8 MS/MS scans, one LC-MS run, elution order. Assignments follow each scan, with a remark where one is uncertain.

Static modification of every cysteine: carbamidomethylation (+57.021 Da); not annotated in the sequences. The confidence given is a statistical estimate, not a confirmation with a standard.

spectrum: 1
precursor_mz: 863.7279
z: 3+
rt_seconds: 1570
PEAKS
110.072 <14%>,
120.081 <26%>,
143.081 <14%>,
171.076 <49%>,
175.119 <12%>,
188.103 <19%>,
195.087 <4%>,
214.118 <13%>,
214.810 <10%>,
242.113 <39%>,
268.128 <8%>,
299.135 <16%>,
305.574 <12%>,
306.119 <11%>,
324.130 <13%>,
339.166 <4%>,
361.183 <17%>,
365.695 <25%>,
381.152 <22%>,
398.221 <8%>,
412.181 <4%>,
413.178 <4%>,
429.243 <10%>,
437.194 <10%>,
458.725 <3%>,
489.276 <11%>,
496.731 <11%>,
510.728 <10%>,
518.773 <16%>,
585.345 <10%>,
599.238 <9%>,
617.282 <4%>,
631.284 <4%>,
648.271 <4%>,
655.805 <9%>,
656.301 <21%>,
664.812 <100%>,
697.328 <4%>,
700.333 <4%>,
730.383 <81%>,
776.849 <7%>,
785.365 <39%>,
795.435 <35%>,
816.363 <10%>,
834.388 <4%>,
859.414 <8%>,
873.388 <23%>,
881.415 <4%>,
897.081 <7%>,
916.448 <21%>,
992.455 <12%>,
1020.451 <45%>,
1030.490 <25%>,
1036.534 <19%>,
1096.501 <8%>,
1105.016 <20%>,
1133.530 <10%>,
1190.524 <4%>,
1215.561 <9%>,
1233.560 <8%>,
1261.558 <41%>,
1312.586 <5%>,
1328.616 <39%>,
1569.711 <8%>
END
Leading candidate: GEHGPP[Oxidation]GPAGFP[Oxidation]GAP[Oxidation]GQNGEP[Oxidation]GAKGER (70%)
Annotation: immonium H = 110.072, immonium F = 120.081, internal-P[Oxidation]G-CO = 143.081, internal-P[Oxidation]G = 171.076, y1+ = 175.119, internal-HG = 195.087, internal-P[Oxidation]GA = 242.113, internal-GPP[Oxidation] = 268.128, internal-P[Oxidation]GQ = 299.135, b3-H2O+ = 306.119, b3+ = 324.130, internal-P[Oxidation]GPA = 339.166, y3+ = 361.183, y7++ = 365.695, b4+ = 381.152, internal-P[Oxidation]GAP[Oxidation]G = 412.181, internal-P[Oxidation]GQN = 413.178, b10++ = 437.194, y9++ = 458.725, y4+ = 489.276, b11++ = 510.728, internal-P[Oxidation]GQNGE = 599.238, b14++ = 631.284, b7+ = 648.271, y13-H2O++ = 655.805, y13-NH3++ = 656.301, y13++ = 664.812, y14++ = 700.333, y7+ = 730.383, y16-NH3++ = 776.849, y16++ = 785.365, b9+ = 816.363, b10+ = 873.388, y9+ = 916.448, a11+ = 992.455, b11+ = 1020.451, y10+ = 1030.490, y23-NH3++ = 1096.501, y23++ = 1105.016, y24++ = 1133.530, b13+ = 1190.524, y12+ = 1215.561, a14+ = 1233.560, b14+ = 1261.558, y13+ = 1328.616, y16+ = 1569.711

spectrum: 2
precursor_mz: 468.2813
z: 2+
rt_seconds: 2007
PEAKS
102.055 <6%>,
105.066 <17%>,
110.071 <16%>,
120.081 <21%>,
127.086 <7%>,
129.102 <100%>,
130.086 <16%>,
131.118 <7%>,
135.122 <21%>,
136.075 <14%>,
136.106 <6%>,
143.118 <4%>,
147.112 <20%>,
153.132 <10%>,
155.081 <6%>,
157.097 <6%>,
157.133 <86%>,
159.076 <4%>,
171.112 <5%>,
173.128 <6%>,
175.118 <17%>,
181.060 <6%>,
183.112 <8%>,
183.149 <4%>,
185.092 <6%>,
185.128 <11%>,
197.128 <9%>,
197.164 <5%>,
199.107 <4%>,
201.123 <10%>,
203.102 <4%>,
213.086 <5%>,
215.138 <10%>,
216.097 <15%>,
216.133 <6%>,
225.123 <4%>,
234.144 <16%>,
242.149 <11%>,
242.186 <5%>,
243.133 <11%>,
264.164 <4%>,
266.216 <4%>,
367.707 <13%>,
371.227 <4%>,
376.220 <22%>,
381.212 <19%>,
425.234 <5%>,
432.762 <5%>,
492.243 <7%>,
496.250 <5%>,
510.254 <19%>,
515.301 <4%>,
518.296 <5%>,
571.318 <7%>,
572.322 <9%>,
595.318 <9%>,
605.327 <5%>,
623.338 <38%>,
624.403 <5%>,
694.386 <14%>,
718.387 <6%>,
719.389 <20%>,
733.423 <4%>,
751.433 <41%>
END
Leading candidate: AIKIEFSK (99%)
Formula: C44H74N10O12; Matched intensity: 60%; Cleavages seen: 7 of 7; Protein match: Myosin light chain 1/3, skeletal muscle isoform (Myl1, P05977); Protein positions: 36-43; Taxon: Mus musculus
Annotation: immonium E = 102.055, immonium F = 120.081, y1-H2O+ = 129.102, y1-NH3+ = 130.086, y1+ = 147.112, a2+ = 157.133, b2+ = 185.128, internal-IE-CO = 215.138, y2-H2O+ = 216.133, internal-IE-H2O = 225.123, y2+ = 234.144, internal-IK = 242.186, internal-IE = 243.133, y6-NH3++ = 367.707, internal-KIE = 371.227, y6++ = 376.220, y3+ = 381.212, y7++ = 432.762, y4-H2O+ = 492.243, y4+ = 510.254, internal-KIEF = 518.296, y5-H2O+ = 605.327, y5+ = 623.338, y6-H2O+ = 733.423, y6+ = 751.433

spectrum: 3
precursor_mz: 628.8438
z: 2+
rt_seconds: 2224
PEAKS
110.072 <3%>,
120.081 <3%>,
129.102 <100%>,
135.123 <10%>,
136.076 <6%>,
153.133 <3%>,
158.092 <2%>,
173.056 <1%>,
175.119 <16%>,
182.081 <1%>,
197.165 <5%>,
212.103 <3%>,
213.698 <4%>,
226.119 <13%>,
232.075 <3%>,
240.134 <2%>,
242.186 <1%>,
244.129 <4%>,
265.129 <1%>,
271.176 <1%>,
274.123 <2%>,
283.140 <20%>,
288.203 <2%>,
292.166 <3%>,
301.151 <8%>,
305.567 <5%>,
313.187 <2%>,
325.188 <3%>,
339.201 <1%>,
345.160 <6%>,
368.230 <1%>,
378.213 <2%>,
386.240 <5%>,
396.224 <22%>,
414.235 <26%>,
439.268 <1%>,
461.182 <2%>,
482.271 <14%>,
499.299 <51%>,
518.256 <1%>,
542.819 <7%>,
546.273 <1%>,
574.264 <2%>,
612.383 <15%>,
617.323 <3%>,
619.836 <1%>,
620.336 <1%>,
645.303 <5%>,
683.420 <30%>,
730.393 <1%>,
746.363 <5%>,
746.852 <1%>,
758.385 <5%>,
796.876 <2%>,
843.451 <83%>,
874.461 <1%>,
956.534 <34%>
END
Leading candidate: GDKLCAIPNLR (99%)
Formula: C53H93N17O16S; Matched intensity: 68%; Cleavages seen: 8 of 10; Protein match: Albumin (Alb, P07724); Protein positions: 95-105; Taxon: Mus musculus
Annotation: y1-NH3+ = 158.092, b2+ = 173.056, y1+ = 175.119, internal-PN = 212.103, internal-CA = 232.075, internal-KL = 242.186, internal-DK = 244.129, y2-NH3+ = 271.176, internal-LC = 274.123, b3-H2O+ = 283.140, y2+ = 288.203, b3+ = 301.151, internal-IPN = 325.188, internal-LCA = 345.160, a4+ = 386.240, b4-H2O+ = 396.224, b4+ = 414.235, y4-NH3+ = 482.271, y4+ = 499.299, y9++ = 542.819, a5+ = 546.273, b5+ = 574.264, y5+ = 612.383, precursor-H2O++ = 619.836, precursor-NH3++ = 620.336, b6+ = 645.303, y6+ = 683.420, a7+ = 730.393, b7+ = 758.385, y7+ = 843.451, y8+ = 956.534

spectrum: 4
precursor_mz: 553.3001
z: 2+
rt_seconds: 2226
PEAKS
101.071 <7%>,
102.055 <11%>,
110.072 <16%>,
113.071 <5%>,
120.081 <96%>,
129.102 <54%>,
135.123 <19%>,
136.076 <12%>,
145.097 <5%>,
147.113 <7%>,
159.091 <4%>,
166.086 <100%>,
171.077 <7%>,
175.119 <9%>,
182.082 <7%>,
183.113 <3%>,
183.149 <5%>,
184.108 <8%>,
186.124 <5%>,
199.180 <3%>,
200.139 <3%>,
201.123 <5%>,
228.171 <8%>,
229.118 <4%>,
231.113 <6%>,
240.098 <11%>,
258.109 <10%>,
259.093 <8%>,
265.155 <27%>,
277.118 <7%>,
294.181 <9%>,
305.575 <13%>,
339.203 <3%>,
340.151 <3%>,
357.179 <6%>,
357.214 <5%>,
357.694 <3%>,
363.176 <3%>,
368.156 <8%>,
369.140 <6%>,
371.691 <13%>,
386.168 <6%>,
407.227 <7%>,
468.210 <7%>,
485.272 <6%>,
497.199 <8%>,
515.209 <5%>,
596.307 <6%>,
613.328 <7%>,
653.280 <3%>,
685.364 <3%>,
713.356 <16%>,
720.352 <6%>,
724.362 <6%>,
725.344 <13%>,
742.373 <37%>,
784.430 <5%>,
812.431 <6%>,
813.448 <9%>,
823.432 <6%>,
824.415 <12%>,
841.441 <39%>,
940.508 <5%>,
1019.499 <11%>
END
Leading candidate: VKEQQEVVF (98%)
Formula: C50H80N12O16; Matched intensity: 61%; Cleavages seen: 7 of 8; Protein match: Titin (Ttn, A2ASS6); Protein positions: 14440-14448; Taxon: Mus musculus
Annotation: immonium Q = 101.071, immonium E = 102.055, immonium F = 120.081, y1+ = 166.086, internal-EV-CO = 201.123, b2+ = 228.171, internal-EV = 229.118, internal-EQ-H2O = 240.098, internal-EQ = 258.109, y2+ = 265.155, b3-H2O+ = 339.203, internal-QEV = 357.179, b3+ = 357.214, b6-NH3++ = 363.176, internal-EQQ-H2O = 368.156, b6++ = 371.691, internal-EQQ = 386.168, b4+ = 485.272, internal-EQQE = 515.209, b5-NH3+ = 596.307, b5+ = 613.328, b6-H2O+ = 724.362, b6-NH3+ = 725.344, b6+ = 742.373, a7+ = 813.448, b7-H2O+ = 823.432, b7-NH3+ = 824.415, b7+ = 841.441, b8+ = 940.508

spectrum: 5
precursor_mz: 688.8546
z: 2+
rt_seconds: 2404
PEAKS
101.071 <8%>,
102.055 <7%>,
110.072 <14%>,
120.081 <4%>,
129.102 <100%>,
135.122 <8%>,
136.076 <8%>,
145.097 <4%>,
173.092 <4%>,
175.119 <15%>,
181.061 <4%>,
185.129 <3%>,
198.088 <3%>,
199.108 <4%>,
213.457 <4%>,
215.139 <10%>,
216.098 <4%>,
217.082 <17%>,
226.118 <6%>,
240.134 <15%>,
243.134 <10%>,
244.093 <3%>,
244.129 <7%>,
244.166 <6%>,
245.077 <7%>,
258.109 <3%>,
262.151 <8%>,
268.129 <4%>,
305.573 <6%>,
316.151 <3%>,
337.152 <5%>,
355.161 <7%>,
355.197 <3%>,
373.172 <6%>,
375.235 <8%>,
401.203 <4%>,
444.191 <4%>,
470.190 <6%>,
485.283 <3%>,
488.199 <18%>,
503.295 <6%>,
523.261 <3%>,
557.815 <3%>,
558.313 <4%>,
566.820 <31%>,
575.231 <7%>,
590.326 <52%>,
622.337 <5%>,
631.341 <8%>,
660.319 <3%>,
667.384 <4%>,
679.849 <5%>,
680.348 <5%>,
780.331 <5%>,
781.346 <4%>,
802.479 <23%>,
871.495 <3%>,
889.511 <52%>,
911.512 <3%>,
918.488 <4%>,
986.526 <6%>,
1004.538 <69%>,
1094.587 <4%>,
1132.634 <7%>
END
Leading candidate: DEKDSLVSQLSR (99%)
Formula: C56H97N17O23; Matched intensity: 61%; Cleavages seen: 10 of 11; Protein match: Myosin-1 (Myh1, Q5SX40); Protein positions: 1299-1310; Taxon: Mus musculus
Annotation: immonium Q = 101.071, immonium E = 102.055, y1+ = 175.119, internal-SQ-H2O = 198.088, internal-SQ = 216.098, a2+ = 217.082, internal-KD = 244.129, b2+ = 245.077, y2+ = 262.151, internal-DSL = 316.151, b3-H2O+ = 355.161, b3+ = 373.172, y3+ = 375.235, b4-H2O+ = 470.190, y4-H2O+ = 485.283, b4+ = 488.199, y4+ = 503.295, y10-H2O++ = 557.815, y10-H2O++ 13C = 558.313, y10++ = 566.820, b5+ = 575.231, y5+ = 590.326, y11-H2O++ = 622.337, y11++ = 631.341, precursor-H2O++ = 679.849, precursor-NH3++ = 680.348, y7+ = 802.479, y8-H2O+ = 871.495, y8+ = 889.511, y9-H2O+ = 986.526, y9+ = 1004.538, y10+ = 1132.634

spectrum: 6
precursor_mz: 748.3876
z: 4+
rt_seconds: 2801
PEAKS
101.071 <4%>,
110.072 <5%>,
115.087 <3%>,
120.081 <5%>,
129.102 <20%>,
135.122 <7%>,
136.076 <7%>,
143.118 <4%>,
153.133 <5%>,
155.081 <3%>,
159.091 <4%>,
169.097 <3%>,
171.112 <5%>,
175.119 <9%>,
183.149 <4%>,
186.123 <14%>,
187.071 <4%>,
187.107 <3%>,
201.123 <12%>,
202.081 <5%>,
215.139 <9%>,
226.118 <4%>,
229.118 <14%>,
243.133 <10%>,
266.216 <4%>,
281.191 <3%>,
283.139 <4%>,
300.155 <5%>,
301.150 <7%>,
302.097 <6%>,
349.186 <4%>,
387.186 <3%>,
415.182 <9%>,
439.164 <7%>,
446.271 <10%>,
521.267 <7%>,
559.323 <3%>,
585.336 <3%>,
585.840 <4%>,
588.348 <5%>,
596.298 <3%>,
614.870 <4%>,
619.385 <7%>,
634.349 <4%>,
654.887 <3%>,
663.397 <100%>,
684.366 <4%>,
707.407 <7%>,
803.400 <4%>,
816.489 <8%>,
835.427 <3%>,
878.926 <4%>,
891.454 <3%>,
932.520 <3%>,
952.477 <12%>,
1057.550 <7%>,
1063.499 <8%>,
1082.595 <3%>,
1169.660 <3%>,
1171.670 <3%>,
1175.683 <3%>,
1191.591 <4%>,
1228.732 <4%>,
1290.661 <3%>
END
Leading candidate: IDADIYGKPIPTTQWVKGDQELSSTAR selected as M+1 (90%)
Formula: C132H209N35O44; Matched intensity: 31%; Cleavages seen: 12 of 26; Protein match: Titin (Ttn, A2ASS6); Protein positions: 24352-24378; Taxon: Mus musculus
Annotation: immonium Q = 101.071, immonium Y = 136.076, immonium W = 159.091, y1+ = 175.119, a2+ = 201.123, b2+ = 229.118, b3+ = 300.155, internal-KGD = 301.150, internal-DAD = 302.097, internal-YGK = 349.186, a4+ = 387.186, b4+ = 415.182, y5+ = 521.267, y11++ = 596.298, y6+ = 634.349, b13-H2O++ = 684.366, y8+ = 891.454, y17++ = 952.477, y19++ = 1057.550, y10+ = 1063.499, y11+ = 1191.591, y12+ = 1290.661

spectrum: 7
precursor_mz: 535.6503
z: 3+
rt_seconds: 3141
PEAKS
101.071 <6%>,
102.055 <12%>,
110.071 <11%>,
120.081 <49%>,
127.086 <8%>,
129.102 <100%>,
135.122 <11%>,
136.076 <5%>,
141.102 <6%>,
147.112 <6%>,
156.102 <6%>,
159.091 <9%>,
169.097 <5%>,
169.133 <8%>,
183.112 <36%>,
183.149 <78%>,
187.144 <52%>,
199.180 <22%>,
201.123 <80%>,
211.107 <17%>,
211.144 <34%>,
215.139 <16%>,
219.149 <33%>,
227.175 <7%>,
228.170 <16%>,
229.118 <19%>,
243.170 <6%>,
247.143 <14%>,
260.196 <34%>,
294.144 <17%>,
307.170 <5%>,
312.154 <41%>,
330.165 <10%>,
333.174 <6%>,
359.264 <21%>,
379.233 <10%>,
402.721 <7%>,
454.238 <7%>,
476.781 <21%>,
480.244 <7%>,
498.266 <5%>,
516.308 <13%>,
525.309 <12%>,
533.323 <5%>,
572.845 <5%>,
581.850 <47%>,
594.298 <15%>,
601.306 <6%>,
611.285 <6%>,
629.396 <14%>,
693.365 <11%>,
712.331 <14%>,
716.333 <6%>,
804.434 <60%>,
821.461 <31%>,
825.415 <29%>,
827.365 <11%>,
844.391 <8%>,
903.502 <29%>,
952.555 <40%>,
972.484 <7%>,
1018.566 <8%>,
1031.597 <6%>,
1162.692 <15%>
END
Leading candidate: EVTLPLPRPQDVKL (99%)
Formula: C73H125N19O21; Matched intensity: 32%; Cleavages seen: 7 of 13; Protein match: Collagen alpha-1(XII) chain (Col12a1, Q60847); Protein positions: 1561-1574; Taxon: Mus musculus
Annotation: immonium Q = 101.071, a1+ = 102.055, a2+ = 201.123, b2-H2O+ = 211.107, b2+ = 229.118, y2-NH3+ = 243.170, y2+ = 260.196, b3-H2O+ = 312.154, b3+ = 330.165, y3+ = 359.264, y8++ = 476.781, y9++ = 533.323, y10-H2O++ = 572.845, y10++ = 581.850, internal-PRPQD = 594.298, internal-PRPQDV = 693.365, y8+ = 952.555, y10+ = 1162.692

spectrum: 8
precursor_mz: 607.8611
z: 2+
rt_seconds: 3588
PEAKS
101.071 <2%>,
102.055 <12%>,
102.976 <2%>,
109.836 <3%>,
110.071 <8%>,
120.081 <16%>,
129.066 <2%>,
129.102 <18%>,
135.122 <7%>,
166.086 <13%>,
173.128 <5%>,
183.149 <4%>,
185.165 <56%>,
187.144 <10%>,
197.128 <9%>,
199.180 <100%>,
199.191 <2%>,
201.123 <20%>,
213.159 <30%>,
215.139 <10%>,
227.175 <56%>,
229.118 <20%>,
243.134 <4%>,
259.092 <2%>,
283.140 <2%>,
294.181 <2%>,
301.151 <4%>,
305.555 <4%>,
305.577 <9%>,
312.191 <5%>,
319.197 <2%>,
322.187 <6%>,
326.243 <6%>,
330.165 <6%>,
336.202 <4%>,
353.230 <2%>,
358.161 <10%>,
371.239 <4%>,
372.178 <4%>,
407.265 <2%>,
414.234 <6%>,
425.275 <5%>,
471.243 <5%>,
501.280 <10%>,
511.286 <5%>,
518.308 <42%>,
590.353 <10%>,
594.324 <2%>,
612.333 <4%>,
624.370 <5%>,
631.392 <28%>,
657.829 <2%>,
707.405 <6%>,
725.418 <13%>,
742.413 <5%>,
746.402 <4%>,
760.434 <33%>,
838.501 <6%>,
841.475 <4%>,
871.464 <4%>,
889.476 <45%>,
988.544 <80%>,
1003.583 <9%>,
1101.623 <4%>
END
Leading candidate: LIVEELPVRF (99%)
Formula: C58H95N13O15; Matched intensity: 76%; Cleavages seen: 8 of 9; Protein match: Titin (Ttn, A2ASS6); Protein positions: 12994-13003; Taxon: Mus musculus
Annotation: immonium E = 102.055, immonium F = 120.081, y1+ = 166.086, internal-IV-CO = 185.165, internal-PV = 197.128, a2+ = 199.180, internal-VE-CO = 201.123, internal-IV = 213.159, internal-EL-CO = 215.139, b2+ = 227.175, internal-VE = 229.118, internal-EL = 243.134, internal-EE = 259.092, y2+ = 322.187, b3+ = 326.243, internal-PVR = 353.230, internal-VEE = 358.161, internal-EEL = 372.178, internal-IVEE = 471.243, y4-NH3+ = 501.280, y4+ = 518.308, y5+ = 631.392, y6+ = 760.434, y7-H2O+ = 871.464, y7+ = 889.476, y8+ = 988.544, y9+ = 1101.623

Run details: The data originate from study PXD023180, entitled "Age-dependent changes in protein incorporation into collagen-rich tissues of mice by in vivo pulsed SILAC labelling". The sample was prepared from Mus musculus. Sample conditions: treatment: pulsed SILAC heavy lysine diet. Proteins were proteolysed with trypsin. Fragmentation used: HCD.